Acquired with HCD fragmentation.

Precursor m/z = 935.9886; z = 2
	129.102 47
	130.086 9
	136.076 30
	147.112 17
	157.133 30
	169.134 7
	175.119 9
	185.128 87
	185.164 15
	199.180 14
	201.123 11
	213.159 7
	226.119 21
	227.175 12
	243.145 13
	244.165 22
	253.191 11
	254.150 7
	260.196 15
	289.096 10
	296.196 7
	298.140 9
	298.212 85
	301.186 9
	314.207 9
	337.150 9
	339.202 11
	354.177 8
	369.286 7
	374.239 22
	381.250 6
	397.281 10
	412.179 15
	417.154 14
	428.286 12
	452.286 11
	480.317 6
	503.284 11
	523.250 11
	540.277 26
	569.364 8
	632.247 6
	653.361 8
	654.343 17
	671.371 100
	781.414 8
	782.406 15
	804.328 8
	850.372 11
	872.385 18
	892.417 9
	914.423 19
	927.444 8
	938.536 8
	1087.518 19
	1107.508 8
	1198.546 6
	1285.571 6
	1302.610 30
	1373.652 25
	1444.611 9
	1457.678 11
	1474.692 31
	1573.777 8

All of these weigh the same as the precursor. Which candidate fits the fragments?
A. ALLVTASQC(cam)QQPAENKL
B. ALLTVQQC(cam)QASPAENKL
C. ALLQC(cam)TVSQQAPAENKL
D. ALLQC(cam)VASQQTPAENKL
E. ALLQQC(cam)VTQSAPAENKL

Answer: A, ALLVTASQC(cam)QQPAENKL. Matched b and y ions per candidate: 12 for A, 8 for B, 7 for C, 7 for D and 7 for E.

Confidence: 99%
Ions assigned: 157.133 a2, 185.128 b2, 185.164 internal LV-CO, 199.180 internal LL-CO, 201.123 internal VT, 213.159 internal LV, 226.119 internal QP, 227.175 internal LL, 243.145 internal NK, 260.196 y2, 289.096 internal QC(cam), 296.196 internal LVT-H2O, 298.140 internal PAE, 298.212 b3, 314.207 internal LVT, 354.177 internal QQP, 369.286 a4, 374.239 y3, 397.281 b4, 412.179 internal PAEN, 417.154 internal QC(cam)Q, 480.317 b5-H2O, 503.284 y4, 540.277 internal PAENK, 569.364 b6, 653.361 y6-H2O, 654.343 y6-NH3, 671.371 y6, 781.414 y7-H2O, 782.406 y7-NH3, 1087.518 y9, 1198.546 y10-NH3, 1285.571 y11-NH3, 1302.610 y11, 1373.652 y12, 1457.678 y13-NH3, 1474.692 y13